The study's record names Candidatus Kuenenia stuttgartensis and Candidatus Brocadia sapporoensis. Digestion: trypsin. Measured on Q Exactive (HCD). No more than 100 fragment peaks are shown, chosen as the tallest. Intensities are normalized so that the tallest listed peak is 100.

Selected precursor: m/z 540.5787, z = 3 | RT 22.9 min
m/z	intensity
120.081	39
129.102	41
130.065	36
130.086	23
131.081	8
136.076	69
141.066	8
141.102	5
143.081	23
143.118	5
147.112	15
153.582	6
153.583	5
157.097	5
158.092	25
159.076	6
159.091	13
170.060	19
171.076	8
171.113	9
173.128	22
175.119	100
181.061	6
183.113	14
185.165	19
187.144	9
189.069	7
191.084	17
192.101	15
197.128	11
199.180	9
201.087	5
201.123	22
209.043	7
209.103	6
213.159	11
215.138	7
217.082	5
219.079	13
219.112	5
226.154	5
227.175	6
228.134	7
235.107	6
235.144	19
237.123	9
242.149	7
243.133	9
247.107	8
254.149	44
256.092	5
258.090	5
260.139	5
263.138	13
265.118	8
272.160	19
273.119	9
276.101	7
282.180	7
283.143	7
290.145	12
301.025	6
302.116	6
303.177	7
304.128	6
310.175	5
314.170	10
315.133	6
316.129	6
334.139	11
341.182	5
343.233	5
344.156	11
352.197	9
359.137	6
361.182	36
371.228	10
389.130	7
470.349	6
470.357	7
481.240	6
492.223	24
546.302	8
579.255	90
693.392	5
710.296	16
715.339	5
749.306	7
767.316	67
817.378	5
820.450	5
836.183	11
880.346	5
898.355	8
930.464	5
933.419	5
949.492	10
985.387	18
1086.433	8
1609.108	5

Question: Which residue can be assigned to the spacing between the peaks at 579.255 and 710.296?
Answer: The residue matching the gap of 131.041 is methionine (M), residue mass 131.040.

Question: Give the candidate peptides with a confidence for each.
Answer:
  ASIVYTSMGMSMADR	99%

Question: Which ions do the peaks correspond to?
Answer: 131.081 a2; 136.076 imm(Y); 141.066 b2-H2O; 158.092 y1-NH3; 159.076 b2; 173.128 SI-CO internal; 175.119 y1; 183.113 SI-H2O internal; 185.165 IV-CO internal; 189.069 MG internal; 191.084 SM-CO internal; 201.123 SI internal; 213.159 IV internal; 219.079 SM internal; 235.144 VY-CO internal; 237.123 YT-CO internal; 247.107 YT-H2O internal; 254.149 b3-H2O; 258.090 SMG-H2O internal; 263.138 VY internal; 265.118 YT internal; 272.160 b3; 273.119 y2-NH3; 276.101 SMG internal; 290.145 y2; 343.233 a4; 344.156 y3-NH3; 361.182 y3; 371.228 b4; 492.223 y4; 579.255 y5; 710.296 y6; 749.306 y7-H2O; 767.316 y7; 880.346 y8-H2O; 898.355 y8; 985.387 y9; 1086.433 y10

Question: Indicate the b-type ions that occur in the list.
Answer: b2, b3 and b4.